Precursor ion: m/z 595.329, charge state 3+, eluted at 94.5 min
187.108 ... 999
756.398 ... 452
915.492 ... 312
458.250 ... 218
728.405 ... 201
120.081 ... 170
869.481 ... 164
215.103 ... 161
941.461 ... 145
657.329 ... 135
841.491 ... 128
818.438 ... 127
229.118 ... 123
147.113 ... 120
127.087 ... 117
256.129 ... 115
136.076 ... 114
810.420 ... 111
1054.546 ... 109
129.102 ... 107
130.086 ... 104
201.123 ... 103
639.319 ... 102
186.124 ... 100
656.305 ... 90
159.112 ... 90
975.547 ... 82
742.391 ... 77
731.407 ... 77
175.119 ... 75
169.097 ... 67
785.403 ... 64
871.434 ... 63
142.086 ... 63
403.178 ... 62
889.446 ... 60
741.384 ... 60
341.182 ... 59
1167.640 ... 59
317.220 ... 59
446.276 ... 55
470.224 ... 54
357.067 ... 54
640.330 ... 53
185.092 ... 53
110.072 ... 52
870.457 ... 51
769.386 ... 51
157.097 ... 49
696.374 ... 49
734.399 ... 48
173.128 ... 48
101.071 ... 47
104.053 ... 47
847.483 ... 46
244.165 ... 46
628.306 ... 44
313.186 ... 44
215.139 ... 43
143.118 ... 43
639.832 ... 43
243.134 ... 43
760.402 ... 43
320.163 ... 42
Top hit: SGRPTASVIPSGVEWIK
How sure: 0.90
Competing matches: none in contention
Modifications: none | Formula: C80H130N22O24 | Theoretical neutral mass: 1782.9628 Da | Matched intensity: 38% | Protein match: Sulfide:quinone oxidoreductase, mitochondrial (SQOR, Q9Y6N5) | Termini: one end was not made by the enzyme
Peak labels: 129.102 y1-H2O, 130.086 y1-NH3, 147.113 y1, 320.163 b7-H2O^2, 341.182 int PSGV, 446.276 y3, 458.250 y8^2, 470.224 int PSGVE, 639.319 b7-H2O, 656.305 int PSGVEW, 657.329 b7, 728.405 a8, 731.407 y6, 756.398 b8, 818.438 y7, 841.491 a9, 869.481 b9, 915.492 y8

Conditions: The sample analysed here came from Homo sapiens. Sample conditions: material: tumor tissue; clinical group: papillary craniopharyngioma. Peptides were produced with trypsin as the protease. Peptides were fragmented with HCD and the spectra were recorded on Q Exactive Plus.